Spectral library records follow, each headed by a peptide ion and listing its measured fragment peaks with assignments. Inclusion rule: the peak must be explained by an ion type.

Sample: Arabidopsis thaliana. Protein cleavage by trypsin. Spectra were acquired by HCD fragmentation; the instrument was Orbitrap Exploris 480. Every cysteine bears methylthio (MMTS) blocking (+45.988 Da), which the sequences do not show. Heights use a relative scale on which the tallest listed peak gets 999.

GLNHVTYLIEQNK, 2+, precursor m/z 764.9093
129.103 (503) "y1-H2O"
130.087 (157) "y1-NH3"
136.076 (82) "Y immonium"
143.118 (158) "a2"
147.113 (241) "y1"
171.113 (96) "b2"
209.140 (103) "internal HV-CO"
237.136 (186) "internal HV"
243.134 (65) "internal IE"
244.130 (122) "y2-NH3"
252.110 (139) "internal NH"
261.156 (469) "y2"
265.119 (88) "internal TY"
351.179 (142) "internal NHV"
371.204 (153) "y3-H2O"
372.187 (257) "y3-NH3"
378.204 (195) "internal TYL"
389.216 (188) "y3"
394.221 (550) "a4"
422.216 (557) "b4"
493.289 (330) "a5"
500.247 (175) "y4-H2O"
504.256 (124) "b5-NH3"
518.259 (437) "y4"
521.285 (481) "b5"
604.322 (89) "b6-H2O"
614.330 (80) "y10-NH3²⁺"
622.332 (162) "b6"
631.344 (208) "y5"
679.860 (95) "y11²⁺"
744.426 (144) "y6"
755.908 (68) "p-H2O²⁺"
756.403 (206) "p-NH3²⁺"
767.387 (91) "b7-H2O"
785.394 (294) "b7"
870.485 (96) "a8"
881.462 (129) "b8-NH3"
898.481 (583) "b8"
907.492 (170) "y7"
991.518 (101) "y8-NH3"
1008.540 (999) "y8"
1011.566 (378) "b9"
1107.609 (422) "y9"
1140.607 (191) "b10"
1244.676 (108) "y10"
Probability correct: 99%

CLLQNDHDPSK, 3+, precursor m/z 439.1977
122.009 (149) "a1"
129.102 (178) "y1-H2O"
130.087 (92) "y1-NH3"
147.113 (214) "y1"
216.135 (55) "y2-H2O"
234.146 (129) "y2"
235.094 (999) "a2"
263.089 (129) "b2"
313.188 (59) "y3-H2O"
331.198 (615) "y3"
446.227 (56) "y4"
461.705 (147) "y8-H2O²⁺"
462.200 (251) "y8-NH3²⁺"
470.711 (107) "y8²⁺"
482.164 (116) "internal NDHD"
527.252 (253) "y9²⁺"
583.285 (125) "y5"
698.312 (78) "y6"
812.357 (303) "y7"
923.384 (100) "y8-NH3"
Probability correct: 99%

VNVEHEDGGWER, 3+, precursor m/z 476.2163
159.092 (166) "W immonium"
175.120 (404) "y1"
186.124 (591) "a2"
197.093 (152) "b2-NH3"
214.119 (465) "b2"
239.115 (57) "internal EH-CO"
249.099 (201) "internal EH-H2O"
267.110 (335) "internal EH"
304.163 (156) "y2"
366.178 (86) "internal VEH"
382.136 (77) "internal HED"
490.242 (95) "y3"
493.211 (999) "y8²⁺"
547.264 (68) "y4"
548.727 (406) "y9-H2O²⁺"
557.732 (195) "y9²⁺"
604.285 (536) "y5"
607.267 (182) "y10²⁺"
655.282 (68) "y11-H2O²⁺"
655.776 (432) "y11-NH3²⁺"
664.288 (355) "y11²⁺"
719.314 (637) "y6"
830.344 (171) "y7-H2O"
848.355 (900) "y7"
985.416 (429) "y8"
1114.456 (308) "y9"
Probability correct: 99%

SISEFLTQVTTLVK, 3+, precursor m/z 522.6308
120.081 (258) "F immonium"
129.103 (44) "y1-H2O"
130.087 (36) "y1-NH3"
147.113 (101) "y1"
173.129 (999) "a2"
183.114 (28) "b2-H2O"
187.145 (29) "internal LT-CO"
189.087 (105) "internal SE-CO"
201.124 (214) "b2"
212.104 (31) "internal TQ-H2O"
215.140 (87) "internal LT"
217.083 (250) "internal SE"
230.114 (58) "internal TQ"
233.166 (55) "internal FL-CO"
246.182 (84) "y2"
261.160 (32) "internal FL"
298.177 (46) "internal TTL-H2O"
316.187 (48) "internal TTL"
329.182 (30) "internal TQV"
359.267 (57) "y3"
364.151 (136) "internal SEF"
385.744 (40) "y7-H2O²⁺"
399.189 (77) "b4-H2O"
415.257 (63) "internal VTTL"
417.200 (26) "b4"
460.315 (84) "y4"
536.274 (54) "a5"
546.258 (62) "b5-H2O"
561.362 (258) "y5"
564.269 (55) "b5"
659.343 (33) "b6-H2O"
660.431 (250) "y6"
771.465 (78) "y7-NH3"
788.489 (96) "y7"
889.537 (186) "y8"
984.609 (40) "y9-H2O"
1002.624 (27) "y9"
1149.698 (31) "y10"
Probability correct: 99%

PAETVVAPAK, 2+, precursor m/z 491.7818
129.103 (252) "y1-H2O"
130.087 (133) "y1-NH3"
141.103 (826) "a2"
147.113 (256) "y1"
169.098 (824) "b2"
201.088 (31) "internal AE"
201.124 (62) "y2-NH3"
218.151 (96) "y2"
240.135 (38) "internal APA"
270.146 (37) "a3"
297.194 (65) "y3-H2O"
298.140 (327) "b3"
300.193 (30) "internal TVV"
302.136 (53) "internal AET"
312.156 (51) "internal ETV-H2O"
315.204 (999) "y3"
330.167 (40) "internal ETV"
371.229 (30) "internal TVVA"
381.177 (87) "b4-H2O"
386.241 (424) "y4"
399.189 (158) "b4"
401.205 (51) "internal AETV"
429.237 (50) "internal ETVV"
470.261 (63) "a5"
480.246 (121) "b5-H2O"
482.778 (45) "p-H2O²⁺"
485.309 (217) "y5"
498.257 (100) "b5"
584.379 (187) "y6"
597.327 (80) "b6"
650.353 (56) "b7-H2O"
668.363 (88) "b7"
685.425 (343) "y7"
796.459 (87) "y8-H2O"
814.469 (563) "y8"
867.497 (42) "y9-H2O"
885.506 (671) "y9"
Probability correct: 99%